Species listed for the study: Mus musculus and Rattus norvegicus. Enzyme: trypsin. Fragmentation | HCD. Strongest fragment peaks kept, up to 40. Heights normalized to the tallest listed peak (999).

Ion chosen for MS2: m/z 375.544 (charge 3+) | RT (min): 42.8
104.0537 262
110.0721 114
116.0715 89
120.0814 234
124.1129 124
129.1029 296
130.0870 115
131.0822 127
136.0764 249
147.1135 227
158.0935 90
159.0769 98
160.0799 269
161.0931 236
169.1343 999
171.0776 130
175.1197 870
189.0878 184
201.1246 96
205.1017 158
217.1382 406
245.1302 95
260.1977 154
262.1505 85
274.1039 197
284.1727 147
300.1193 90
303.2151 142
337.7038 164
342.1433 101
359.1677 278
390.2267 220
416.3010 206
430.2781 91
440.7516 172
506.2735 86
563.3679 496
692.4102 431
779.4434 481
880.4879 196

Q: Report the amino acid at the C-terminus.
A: It is arginine (R).

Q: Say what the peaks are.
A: [(104.05, "imm M"), (120.08, "imm F"), (158.09, "y1-NH3"), (161.09, "int(TS-CO)"), (171.08, "int(TS-H2O)"), (175.12, "y1"), (189.09, "int(TS)"), (217.14, "a2"), (245.13, "b2"), (303.22, "y2"), (337.70, "y5-H2O^2+"), (390.23, "y6^2+"), (416.30, "y3"), (440.75, "y7^2+"), (506.27, "y8^2+"), (563.37, "y4"), (692.41, "y5"), (779.44, "y6"), (880.49, "y7")]

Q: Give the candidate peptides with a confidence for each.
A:
- LMTSEFLKR [99%]